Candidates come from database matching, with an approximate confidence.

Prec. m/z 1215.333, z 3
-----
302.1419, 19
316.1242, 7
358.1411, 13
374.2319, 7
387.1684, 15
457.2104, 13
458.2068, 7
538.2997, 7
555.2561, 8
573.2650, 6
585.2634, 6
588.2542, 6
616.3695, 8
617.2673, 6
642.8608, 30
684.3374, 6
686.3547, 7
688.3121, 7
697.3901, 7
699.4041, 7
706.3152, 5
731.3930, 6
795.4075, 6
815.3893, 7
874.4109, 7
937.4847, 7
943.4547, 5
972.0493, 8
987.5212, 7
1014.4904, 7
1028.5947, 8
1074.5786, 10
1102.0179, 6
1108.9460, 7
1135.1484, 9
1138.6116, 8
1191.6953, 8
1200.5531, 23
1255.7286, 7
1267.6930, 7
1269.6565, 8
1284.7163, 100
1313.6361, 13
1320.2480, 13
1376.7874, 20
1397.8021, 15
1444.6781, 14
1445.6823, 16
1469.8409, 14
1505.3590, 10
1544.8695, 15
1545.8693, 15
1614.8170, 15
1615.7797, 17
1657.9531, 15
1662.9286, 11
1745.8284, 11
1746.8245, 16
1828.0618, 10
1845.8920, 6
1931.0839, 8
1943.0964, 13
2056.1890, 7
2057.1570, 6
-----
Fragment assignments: [(616.3695, "y5"), (731.3930, "y6"), (1074.5786, "y9"), (1284.7163, "y11"), (642.8608, "y11^2+"), (1397.8021, "y12"), (699.4041, "y12^2+"), (1544.8695, "y13"), (1657.9531, "y14"), (1828.0618, "y16"), (1943.0964, "y17"), (972.0493, "y17^2+"), (2056.1890, "y18"), (1028.5947, "y18^2+"), (1135.1484, "y20^2+"), (1191.6953, "y21^2+"), (1255.7286, "y22^2+"), (1320.2480, "y23^2+"), (1376.7874, "y24^2+"), (1469.8409, "y26^2+"), (1505.3590, "y27^2+"), (1662.9286, "y30^2+"), (1108.9460, "y30^3+"), (706.3152, "b7"), (1267.6930, "y11-NH3"), (617.2673, "b6-H2O"), (688.3121, "b7-H2O"), (874.4109, "b9-H2O"), (387.1684, "int(APSM)"), (1545.8693, "y13 iso1")]
Leading candidate: FTAPSMASVLEQLNVIN(+0.98)GILFIPLSQKDLENLK (prob. 98%)
Molecular formula: C166H271N39O50S | Calculated mass: 3642.9583 Da | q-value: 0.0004 | From protein: Clustered mitochondria protein homolog (CLUH, O75153) | Order not fixed by the main ion series: F1-A3, P4-M6, S8-V9, N14-V15, G18-I19, P23-L24, S25-K27, L29-K33

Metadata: The study covers Homo sapiens and Mus musculus. Digestion was done with trypsin. Instrument | Q Exactive.